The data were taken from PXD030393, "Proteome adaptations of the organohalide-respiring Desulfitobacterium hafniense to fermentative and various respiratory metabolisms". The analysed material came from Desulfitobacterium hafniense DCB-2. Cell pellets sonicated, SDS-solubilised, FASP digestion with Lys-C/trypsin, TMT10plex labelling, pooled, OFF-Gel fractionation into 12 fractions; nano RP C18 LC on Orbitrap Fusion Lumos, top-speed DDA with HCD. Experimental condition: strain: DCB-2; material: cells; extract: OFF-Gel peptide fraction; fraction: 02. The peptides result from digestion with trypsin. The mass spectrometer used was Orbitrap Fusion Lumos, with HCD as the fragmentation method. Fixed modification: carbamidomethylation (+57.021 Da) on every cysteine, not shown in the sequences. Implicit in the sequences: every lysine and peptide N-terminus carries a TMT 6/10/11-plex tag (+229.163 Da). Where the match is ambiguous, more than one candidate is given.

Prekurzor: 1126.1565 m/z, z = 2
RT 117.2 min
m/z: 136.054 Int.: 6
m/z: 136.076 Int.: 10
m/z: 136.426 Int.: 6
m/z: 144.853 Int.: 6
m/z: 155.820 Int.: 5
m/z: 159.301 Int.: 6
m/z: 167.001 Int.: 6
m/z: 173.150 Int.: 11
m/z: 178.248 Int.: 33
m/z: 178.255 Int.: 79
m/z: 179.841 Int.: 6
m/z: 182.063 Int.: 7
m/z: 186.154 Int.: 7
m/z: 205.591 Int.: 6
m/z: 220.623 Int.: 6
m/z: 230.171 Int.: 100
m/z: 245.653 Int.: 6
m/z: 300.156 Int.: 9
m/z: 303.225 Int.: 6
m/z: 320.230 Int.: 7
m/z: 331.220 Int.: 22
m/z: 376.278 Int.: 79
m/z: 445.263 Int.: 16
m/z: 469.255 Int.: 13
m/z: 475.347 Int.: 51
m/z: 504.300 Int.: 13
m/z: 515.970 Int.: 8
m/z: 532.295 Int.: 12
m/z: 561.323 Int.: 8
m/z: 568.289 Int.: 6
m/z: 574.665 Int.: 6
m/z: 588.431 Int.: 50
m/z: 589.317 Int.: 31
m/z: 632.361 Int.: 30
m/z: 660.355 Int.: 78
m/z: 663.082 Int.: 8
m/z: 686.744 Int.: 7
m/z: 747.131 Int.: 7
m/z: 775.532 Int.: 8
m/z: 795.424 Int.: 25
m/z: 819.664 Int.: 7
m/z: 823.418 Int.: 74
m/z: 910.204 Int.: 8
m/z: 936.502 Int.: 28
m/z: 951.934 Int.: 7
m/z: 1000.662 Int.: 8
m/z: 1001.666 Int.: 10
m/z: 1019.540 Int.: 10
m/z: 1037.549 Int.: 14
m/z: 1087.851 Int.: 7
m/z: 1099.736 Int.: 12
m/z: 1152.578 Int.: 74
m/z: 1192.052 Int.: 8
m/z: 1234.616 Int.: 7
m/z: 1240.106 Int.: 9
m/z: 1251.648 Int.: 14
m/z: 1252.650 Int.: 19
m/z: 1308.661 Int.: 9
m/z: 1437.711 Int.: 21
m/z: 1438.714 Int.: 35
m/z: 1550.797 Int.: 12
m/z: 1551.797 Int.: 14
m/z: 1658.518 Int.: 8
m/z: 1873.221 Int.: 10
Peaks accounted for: whole tag = 230.17 | y1+ = 376.28 | b5+ = 660.36 | b9+ = 1152.58 | b6+ = 823.42 | y2+ = 475.35 | y3+ = 588.43 | b12+ 13C = 1438.71 | b4+ = 589.32 | a5+ = 632.36 | b7+ = 936.50 | a6+ = 795.42 | b1+ = 331.22 | b12+ = 1437.71 | b10+ 13C = 1252.65 | b2+ = 445.26 | b10+ = 1251.65 | b13+ 13C = 1551.80 | b8+ = 1037.55 | a3+ = 504.30 | b3+ = 532.30 | y8+ = 1099.74 | b13+ = 1550.80 | b8-H2O+ = 1019.54 | imm Y = 136.08 | internal-GEL = 300.16 | b11+ = 1308.66 | y7+ = 1000.66 | a4+ = 561.32 | b10-NH3+ = 1234.62 | a1+ = 303.23
Best hit: TNSGAYLTDVGELIIVK
ID confidence: high, 99%
Theoretical neutral mass: 2250.2877 Da | Mass error: +4.8 ppm | Bonds covered: 16 of 16 | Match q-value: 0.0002 | Source protein: Transcriptional regulator, LysR family (Dhaf_4911, B8G0G9) | Organism: Desulfitobacterium hafniense